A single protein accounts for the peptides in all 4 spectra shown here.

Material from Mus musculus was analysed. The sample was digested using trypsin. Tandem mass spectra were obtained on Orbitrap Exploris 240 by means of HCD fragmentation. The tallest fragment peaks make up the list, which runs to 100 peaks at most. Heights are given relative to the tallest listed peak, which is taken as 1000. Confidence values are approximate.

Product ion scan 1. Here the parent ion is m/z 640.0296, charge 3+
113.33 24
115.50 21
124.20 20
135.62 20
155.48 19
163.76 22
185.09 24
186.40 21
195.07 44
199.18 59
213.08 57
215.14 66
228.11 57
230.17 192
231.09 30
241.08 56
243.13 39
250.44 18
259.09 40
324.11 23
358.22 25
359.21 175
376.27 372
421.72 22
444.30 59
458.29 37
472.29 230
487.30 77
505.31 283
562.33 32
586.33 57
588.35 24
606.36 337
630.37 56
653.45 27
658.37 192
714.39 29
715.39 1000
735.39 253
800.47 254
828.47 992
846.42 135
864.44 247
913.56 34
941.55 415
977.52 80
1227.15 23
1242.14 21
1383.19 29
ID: [+229.1629]-Q[+0.9840]LWGLLIEETEK[+229.1629]
Chance of being right: 99%
Interpreted peaks:
213.08: internal ET-18
215.14: internal IE-28
230.17: cleaved tag
231.09: internal ET
241.08: internal EE-18
243.13: internal IE
259.09: internal EE
359.21: b1
376.27: y1
444.30: a2
472.29: b2
487.30: y2-18
505.31: y2
588.35: y3-18
606.36: y3
630.37: a3
658.37: b3
715.39: b4
735.39: y4
800.47: a5
828.47: b5
846.42: y5-18
864.44: y5
913.56: a6
941.55: b6
977.52: y6

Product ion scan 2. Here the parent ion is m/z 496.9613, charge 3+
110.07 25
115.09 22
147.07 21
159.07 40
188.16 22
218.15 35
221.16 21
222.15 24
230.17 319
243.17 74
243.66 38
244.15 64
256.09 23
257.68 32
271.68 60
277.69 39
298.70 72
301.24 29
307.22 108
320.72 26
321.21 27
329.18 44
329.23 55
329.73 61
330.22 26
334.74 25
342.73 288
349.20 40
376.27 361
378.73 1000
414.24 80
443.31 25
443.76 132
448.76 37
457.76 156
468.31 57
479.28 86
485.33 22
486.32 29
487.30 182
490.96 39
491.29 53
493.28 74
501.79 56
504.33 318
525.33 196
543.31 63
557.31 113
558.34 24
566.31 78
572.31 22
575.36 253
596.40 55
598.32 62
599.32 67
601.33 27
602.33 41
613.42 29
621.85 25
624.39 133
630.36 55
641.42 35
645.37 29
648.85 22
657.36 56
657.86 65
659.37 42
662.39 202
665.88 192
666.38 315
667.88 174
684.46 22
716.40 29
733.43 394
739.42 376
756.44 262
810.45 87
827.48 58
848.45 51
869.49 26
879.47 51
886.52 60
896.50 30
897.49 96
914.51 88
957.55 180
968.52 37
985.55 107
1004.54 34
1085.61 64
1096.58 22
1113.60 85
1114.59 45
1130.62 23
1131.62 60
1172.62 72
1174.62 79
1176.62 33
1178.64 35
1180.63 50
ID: [+229.1629]-VRGVN[+0.9840]ASAQK[+229.1629]
Chance of being right: 99%
Interpreted peaks:
159.07: internal AS
230.17: cleaved tag
243.17: b2^2
244.15: y2-17^2
271.68: b3^2
301.24: a1
321.21: b4^2
329.23: b1
376.27: y1
378.73: b5^2
414.24: b6^2
448.76: b7-18^2
457.76: b7^2
468.31: b2-17
485.33: b2
486.32: y2-18
487.30: y2-17
490.96: parent-18^3
491.29: parent-17^3
493.28: b8^2
504.33: y2
525.33: b3-17
557.31: b9^2
558.34: y3-17
572.31: y9-17^2
575.36: y3
613.42: a4
624.39: b4-17
641.42: b4
645.37: y4-17
662.39: y4
716.40: y5-17
733.43: y5
739.42: b5-17
756.44: b5
810.45: b6-17
827.48: b6
848.45: y6
886.52: a7
896.50: b7-18
897.49: b7-17
914.51: b7
957.55: a8
968.52: b8-17
985.55: b8
1004.54: y8
1085.61: a9
1096.58: b9-17
1113.60: b9

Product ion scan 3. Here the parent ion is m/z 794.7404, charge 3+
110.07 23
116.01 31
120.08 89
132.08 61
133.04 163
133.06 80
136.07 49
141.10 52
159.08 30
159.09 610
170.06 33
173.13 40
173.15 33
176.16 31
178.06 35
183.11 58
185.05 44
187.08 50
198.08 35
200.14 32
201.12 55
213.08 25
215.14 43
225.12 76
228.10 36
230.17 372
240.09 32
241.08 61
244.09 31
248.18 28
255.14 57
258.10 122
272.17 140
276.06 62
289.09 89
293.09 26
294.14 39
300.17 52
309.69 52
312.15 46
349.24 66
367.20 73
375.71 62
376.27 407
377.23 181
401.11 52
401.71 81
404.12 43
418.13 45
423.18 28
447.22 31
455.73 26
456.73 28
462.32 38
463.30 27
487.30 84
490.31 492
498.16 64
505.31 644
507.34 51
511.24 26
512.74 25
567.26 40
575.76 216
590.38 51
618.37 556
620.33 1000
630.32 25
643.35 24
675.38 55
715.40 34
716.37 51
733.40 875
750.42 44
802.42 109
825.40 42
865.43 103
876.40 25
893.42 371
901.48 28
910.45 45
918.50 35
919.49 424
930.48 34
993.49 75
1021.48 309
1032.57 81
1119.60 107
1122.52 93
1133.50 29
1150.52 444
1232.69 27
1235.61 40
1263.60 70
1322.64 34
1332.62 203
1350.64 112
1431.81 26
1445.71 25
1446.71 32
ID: [+229.1629]-FLQDC[+57.0215]QELSLWIN[+0.9840]EK[+229.1629]
Chance of being right: 99%
Interpreted peaks:
120.08: imm F
133.04: imm C(cam)
159.09: imm W
173.13: internal LS-28
183.11: internal LS-18
201.12: internal LS
230.17: cleaved tag
240.09: internal QE-18
244.09: internal QD
258.10: internal QE
272.17: internal LW-28
276.06: internal DC[+57.0215]
289.09: internal C[+57.0215]Q
300.17: internal LW
349.24: a1
376.27: y1
377.23: b1
404.12: internal QDC[+57.0215]
418.13: internal C[+57.0215]QE
462.32: a2
487.30: y2-18
490.31: b2
505.31: y2
590.38: a3
618.37: b3
620.33: y3
715.40: y4-18
716.37: b4-17
733.40: b4
865.43: a5
876.40: b5-17
893.42: b5
901.48: y5-18
919.49: y5
993.49: a6
1021.48: b6
1032.57: y6
1119.60: y7
1122.52: a7
1133.50: b7-17
1150.52: b7
1232.69: y8
1235.61: a8
1263.60: b8
1322.64: a9
1332.62: b9-18
1350.64: b9
1445.71: b10-18
1446.71: b10-18 isotope

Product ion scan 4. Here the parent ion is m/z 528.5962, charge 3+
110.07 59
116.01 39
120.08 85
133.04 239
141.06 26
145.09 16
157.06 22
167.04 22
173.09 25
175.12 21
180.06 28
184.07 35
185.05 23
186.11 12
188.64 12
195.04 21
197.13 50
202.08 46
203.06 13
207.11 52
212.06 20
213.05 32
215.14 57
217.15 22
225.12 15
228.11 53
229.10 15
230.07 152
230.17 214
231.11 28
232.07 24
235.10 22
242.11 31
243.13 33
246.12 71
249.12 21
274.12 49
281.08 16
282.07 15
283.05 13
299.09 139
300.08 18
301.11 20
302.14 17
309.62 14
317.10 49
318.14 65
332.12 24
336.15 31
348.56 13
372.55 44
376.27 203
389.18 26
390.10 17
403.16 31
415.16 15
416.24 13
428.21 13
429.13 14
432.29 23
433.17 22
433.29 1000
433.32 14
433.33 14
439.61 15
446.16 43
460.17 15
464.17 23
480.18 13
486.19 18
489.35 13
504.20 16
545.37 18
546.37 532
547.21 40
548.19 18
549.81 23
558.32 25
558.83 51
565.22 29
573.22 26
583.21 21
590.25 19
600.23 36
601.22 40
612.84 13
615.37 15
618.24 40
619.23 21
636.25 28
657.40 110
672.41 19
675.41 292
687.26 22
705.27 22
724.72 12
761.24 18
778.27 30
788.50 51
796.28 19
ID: NDSFTAC[+57.0215]IELGK[+229.1629]
Chance of being right: 99%
Interpreted peaks:
120.08: imm F
133.04: imm C(cam)
145.09: internal TA-28
173.09: internal TA
185.05: internal DS-18
188.64: y1^2
202.08: a2
203.06: internal DS
207.11: internal SF-28
212.06: b2-18
213.05: b2-17
215.14: internal IE-28
217.15: y2^2
225.12: internal IE-18
230.07: b2
230.17: cleaved tag
231.11: internal FT-18
232.07: internal AC[+57.0215]
235.10: internal SF
243.13: internal IE
246.12: internal C[+57.0215]I-28
249.12: internal FT
274.12: internal C[+57.0215]I
299.09: b3-18
300.08: b3-17
317.10: b3
318.14: internal SFT-18
336.15: internal SFT
376.27: y1
403.16: internal C[+57.0215]IE
433.29: y2
446.16: b4-18
464.17: b4
480.18: internal FTAC[+57.0215]
546.37: y3
547.21: b5-18
548.19: b5-17
565.22: b5
618.24: b6-18
619.23: b6-17
636.25: b6
657.40: y4-18
675.41: y4
778.27: b7-18
788.50: y5
796.28: b7

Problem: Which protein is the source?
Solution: Spectrin beta chain, non-erythrocytic 1 (Sptbn1, Q62261).